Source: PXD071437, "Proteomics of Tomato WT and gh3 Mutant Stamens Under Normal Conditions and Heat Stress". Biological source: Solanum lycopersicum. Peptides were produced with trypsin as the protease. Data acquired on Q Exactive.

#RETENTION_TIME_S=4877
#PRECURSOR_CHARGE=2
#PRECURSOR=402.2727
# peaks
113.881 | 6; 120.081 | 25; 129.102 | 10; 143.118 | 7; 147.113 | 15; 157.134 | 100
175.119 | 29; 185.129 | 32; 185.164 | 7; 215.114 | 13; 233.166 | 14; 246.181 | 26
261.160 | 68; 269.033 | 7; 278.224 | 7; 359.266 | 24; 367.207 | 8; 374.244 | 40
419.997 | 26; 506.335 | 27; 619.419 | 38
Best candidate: ALLFLVK - 50% / AIIFLVK - 50%
Observed mass: 802.531 Da
Annotation (first sequence): y1 +K 147.113; y2 +V 246.181; y3 +L 359.266; y4 +F 506.335; y5 +L 619.419; b2 +AL 185.129; y1-H2O 129.102; a2 157.134; int. LF-CO 233.166; int. LF 261.160; int. LLF 374.244; imm F 120.081